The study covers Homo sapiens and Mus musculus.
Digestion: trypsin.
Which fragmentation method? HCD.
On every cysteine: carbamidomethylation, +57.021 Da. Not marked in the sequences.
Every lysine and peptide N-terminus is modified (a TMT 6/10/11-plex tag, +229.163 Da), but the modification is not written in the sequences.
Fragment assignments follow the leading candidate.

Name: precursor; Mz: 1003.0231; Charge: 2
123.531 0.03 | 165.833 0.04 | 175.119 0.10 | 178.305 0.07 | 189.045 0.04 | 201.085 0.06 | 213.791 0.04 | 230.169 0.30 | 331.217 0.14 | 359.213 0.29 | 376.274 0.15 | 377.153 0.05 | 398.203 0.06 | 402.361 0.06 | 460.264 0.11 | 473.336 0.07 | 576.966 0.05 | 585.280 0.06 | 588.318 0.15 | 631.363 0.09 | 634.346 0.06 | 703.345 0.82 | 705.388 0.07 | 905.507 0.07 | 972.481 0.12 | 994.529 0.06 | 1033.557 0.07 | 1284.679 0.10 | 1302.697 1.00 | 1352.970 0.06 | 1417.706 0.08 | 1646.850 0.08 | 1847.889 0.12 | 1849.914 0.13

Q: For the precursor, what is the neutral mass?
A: A neutral mass of 2004.032 Da follows from (m/z − 1.00728) × 2.

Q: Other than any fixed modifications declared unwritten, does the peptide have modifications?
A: None to report.

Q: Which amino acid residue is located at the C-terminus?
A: Arginine (R)

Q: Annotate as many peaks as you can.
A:
175.119	y1 +R
634.346	y6
705.388	y7 +A
905.507	y9 +SL
1033.557	y10 +Q
1302.697	y13 +PTA
1417.706	y14 +D
1646.850	y16 +TQ
359.213	b1 +E
460.264	b2 +T
588.318	b3 +Q
703.345	b4 +D
972.481	b7 +PTA
1284.679	y13-H2O
331.217	a1
398.203	internal-PTAQ
230.169	cleaved tag

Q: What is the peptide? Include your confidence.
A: ETQDPTAQSLAASLSTR
ID confidence: confident
Other contenders: -

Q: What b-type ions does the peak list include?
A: b1, b2, b3, b4 and b7.

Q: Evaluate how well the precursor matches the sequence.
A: The m/z should be 1003.0236 in theory, so the error is -0.5 ppm.